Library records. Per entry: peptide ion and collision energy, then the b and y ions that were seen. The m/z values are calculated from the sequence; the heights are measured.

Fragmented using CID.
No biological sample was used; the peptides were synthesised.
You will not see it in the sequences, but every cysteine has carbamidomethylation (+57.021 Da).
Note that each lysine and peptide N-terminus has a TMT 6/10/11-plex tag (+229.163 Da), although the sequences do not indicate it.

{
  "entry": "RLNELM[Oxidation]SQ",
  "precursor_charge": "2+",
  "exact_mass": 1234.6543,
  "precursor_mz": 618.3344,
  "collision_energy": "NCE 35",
  "mass_to_charge": [371.724,501.784,545.300,742.441],
  "ab": [333,333,999,333],
  "ion": ["b4(2+)","b6(2+)","b7(2+)","b4"]
}

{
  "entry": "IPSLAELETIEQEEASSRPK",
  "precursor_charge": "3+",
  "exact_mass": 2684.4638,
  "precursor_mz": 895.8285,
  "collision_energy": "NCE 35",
  "mass_to_charge": [315.218,343.254,376.276,437.769,473.328,502.290,629.430,630.841,640.423,695.362,711.460,716.462,751.904,802.428,803.494,840.503,866.949,874.531,923.491,953.587,988.013,1003.573,1023.531,1080.073,1082.630,1107.079,1132.616,1155.605,1172.116,1183.677,1260.675,1296.761,1389.717,1425.804,1502.801,1603.849,1732.891],
  "ab": [60,140,20,40,100,40,10,30,40,20,30,30,30,60,60,80,40,80,40,20,20,30,50,20,30,110,30,10,999,20,30,10,50,20,10,10,10],
  "ion": ["y3(2+)","b1","y1","y6(2+)","y2","y7(2+)","y3","y9(2+)","b4","y10(2+)","b5","y4","y11(2+)","y12(2+)","y5","b6","y13(2+)","y6","y14(2+)","b7","y15(2+)","y7","y16(2+)","y17(2+)","b8","b18(2+)","y8","b19(2+)","y19(2+)","b9","y9","b10","y10","b11","y11","y12","y13"]
}

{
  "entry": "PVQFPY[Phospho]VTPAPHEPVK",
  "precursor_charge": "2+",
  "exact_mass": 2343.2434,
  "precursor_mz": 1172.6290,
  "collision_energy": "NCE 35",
  "mass_to_charge": [376.276,426.291,475.344,554.350,572.397,602.848,701.418,773.897,798.471,822.423,838.498,886.934,895.958,935.551,959.987,984.995,1006.588,1009.521,1041.501,1103.641,1140.569,1204.689,1241.617,1303.757,1409.707,1546.787,1643.818,1772.861,1790.908,1869.914,1968.982],
  "ab": [160,140,30,559,749,10,999,20,50,100,40,90,50,749,20,130,30,30,100,470,749,150,70,60,490,200,789,420,140,10,110],
  "ion": ["y1","b2","y2","b3","y3","y9(2+)","b4","y11(2+)","b5","y12(2+)","y5","b13(2+)","y13(2+)","y6","y14(2+)","b15(2+)","y7","y15(2+)","b6","y8","b7","y9","b8","y10","b10","y11","b12","b13","y13","b14","b15"]
}

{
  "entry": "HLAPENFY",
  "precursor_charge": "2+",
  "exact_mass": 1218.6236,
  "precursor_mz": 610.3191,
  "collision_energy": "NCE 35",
  "mass_to_charge": [329.150,367.229,389.226,443.193,446.248,480.313,519.782,551.350,648.403,669.288,740.325,777.446,853.409,891.489,1038.557],
  "ab": [60,40,30,30,669,160,779,999,10,509,70,100,10,140,10],
  "ion": ["y2","b1","b5(2+)","y3","b6(2+)","b2","b7(2+)","b3","b4","y5","y6","b5","y7","b6","b7"]
}

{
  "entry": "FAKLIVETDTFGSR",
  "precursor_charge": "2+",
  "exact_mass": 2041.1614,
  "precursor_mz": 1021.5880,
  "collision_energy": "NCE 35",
  "mass_to_charge": [319.172,377.239,448.276,466.241,506.241,567.289,630.410,680.934,682.315,738.447,783.363,788.971,797.954,805.534,833.472,862.505,891.016,912.406,918.618,934.532,1011.474,1031.702,1124.558,1130.770,1237.642,1259.813,1360.860,1475.887,1576.935,1594.900,1665.937,1724.004,1781.025,1868.057],
  "ab": [20,60,50,40,10,909,50,50,80,150,290,90,80,270,120,40,100,150,310,150,100,210,180,240,220,320,60,999,40,80,130,20,20,70],
  "ion": ["y3","b1","b2","y4","y9(2+)","y5","b7(2+)","b8(2+)","y6","b9(2+)","y7","b10(2+)","y12(2+)","b3","y13(2+)","b11(2+)","b12(2+)","y8","b4","b13(2+)","y9","b5","y10","b6","y11","b7","b8","b9","b10","y12","y13","b11","b12","b13"]
}

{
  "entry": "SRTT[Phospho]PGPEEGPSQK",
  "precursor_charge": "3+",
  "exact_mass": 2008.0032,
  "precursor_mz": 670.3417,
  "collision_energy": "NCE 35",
  "mass_to_charge": [237.155,373.224,376.276,378.186,455.223,473.303,504.334,550.793,568.271,574.351,579.304,591.366,627.830,632.792,661.303,688.419,745.441,755.365,817.375,874.483,909.439,1100.578,1254.653],
  "ab": [10,90,50,30,70,10,30,100,50,10,30,40,999,120,30,90,160,50,10,70,10,50,50],
  "ion": ["b2(2+)","y5(2+)","y1","b4(2+)","b6(2+)","b2","y2","y8(2+)","b8(2+)","b3","y9(2+)","y3","y10(2+)","b9(2+)","b10(2+)","y4","y5","b4","b13(2+)","y6","b6","y8","y10"]
}

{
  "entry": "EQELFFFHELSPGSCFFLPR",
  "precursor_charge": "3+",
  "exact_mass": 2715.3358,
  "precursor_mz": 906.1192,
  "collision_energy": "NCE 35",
  "mass_to_charge": [532.324,616.314,640.826,654.335,679.393,705.348,718.856,729.398,773.877,775.398,818.914,839.423,847.411,867.440,876.466,926.455,983.477,1023.535,1080.530,1093.017,1166.551,1167.562,1170.603,1223.093,1271.619,1280.646,1409.688,1546.747],
  "ab": [19,57,94,302,170,113,999,94,113,528,452,38,19,38,170,38,57,226,792,19,75,452,358,113,38,302,94,19],
  "ion": ["y4","b3","y11(2+)","b8(2+)","y5","y12(2+)","b9(2+)","b4","y13(2+)","b10(2+)","b11(2+)","y6","y14(2+)","b12(2+)","b5","y7","y8","b6","y9","b16(2+)","b17(2+)","y10","b7","b18(2+)","b19(2+)","y11","y12","y13"]
}

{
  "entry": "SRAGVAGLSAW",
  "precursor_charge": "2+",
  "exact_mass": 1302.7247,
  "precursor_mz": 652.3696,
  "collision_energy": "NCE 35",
  "mass_to_charge": [205.097,276.134,317.202,350.719,363.166,386.237,414.748,471.290,473.303,514.806,544.340,550.325,601.362,604.309,700.430,771.467,828.489,941.573,987.537,1028.605,1099.642],
  "ab": [80,70,10,20,20,40,110,250,40,999,20,909,20,20,70,90,90,200,30,110,170],
  "ion": ["y1","y2","b1","b5(2+)","y3","b6(2+)","b7(2+)","b8(2+)","b2","b9(2+)","b3","b10(2+)","b4","y6","b5","b6","b7","b8","y10","b9","b10"]
}

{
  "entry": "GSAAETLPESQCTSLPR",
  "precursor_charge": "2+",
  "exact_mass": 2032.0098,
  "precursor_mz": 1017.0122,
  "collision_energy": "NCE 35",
  "mass_to_charge": [374.224,385.256,445.261,472.288,516.298,573.336,644.322,645.341,733.366,746.388,859.472,861.425,948.457,956.525,1077.499,1085.568,1172.600,1174.552,1287.636,1300.658,1388.684,1460.689,1517.726,1561.737,1588.764,1648.769,1659.801,1746.833,1761.853,1858.905],
  "ab": [60,10,110,20,140,30,10,310,40,390,500,50,260,10,30,120,20,999,180,40,230,10,90,10,70,10,40,20,40,20],
  "ion": ["b2","y3","b3","y4","b4","y5","y11(2+)","b5","y6","b6","b7","y7","y8","b8","y9","b9","b10","y10","y11","b11","y12","b12","y13","b13","y14","b14","y15","y16","b15","b16"]
}

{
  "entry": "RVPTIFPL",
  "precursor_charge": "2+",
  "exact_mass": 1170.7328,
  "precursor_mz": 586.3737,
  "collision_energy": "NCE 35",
  "mass_to_charge": [229.155,342.224,376.223,386.271,398.766,472.300,485.340,489.307,520.826,683.440,687.408,796.524,943.593],
  "ab": [593,70,151,58,128,999,116,46,871,35,23,279,999],
  "ion": ["y2","b4(2+)","y3","b1","b5(2+)","b6(2+)","b2","y4","b7(2+)","b4","y6","b5","b6"]
}

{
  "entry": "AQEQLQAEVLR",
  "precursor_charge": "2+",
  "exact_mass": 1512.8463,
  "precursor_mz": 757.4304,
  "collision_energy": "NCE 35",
  "mass_to_charge": [288.203,301.207,387.271,429.266,516.314,543.301,558.308,587.351,686.367,715.410,799.451,828.494,927.510,956.552,998.547,1085.595,1127.589,1213.654,1226.658,1339.742],
  "ab": [90,290,420,450,110,10,759,270,879,270,549,470,609,809,320,519,999,589,470,430],
  "ion": ["y2","b1","y3","b2","y4","y9(2+)","b3","y5","b4","y6","b5","y7","b6","y8","b7","y9","b8","y10","b9","b10"]
}

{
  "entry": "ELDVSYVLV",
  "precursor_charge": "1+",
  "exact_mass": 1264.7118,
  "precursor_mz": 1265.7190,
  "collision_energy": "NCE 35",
  "mass_to_charge": [472.297,587.324,686.392,773.424,936.488,1035.556,1148.640],
  "ab": [20,240,150,150,360,999,729],
  "ion": ["b2","b3","b4","b5","b6","b7","b8"]
}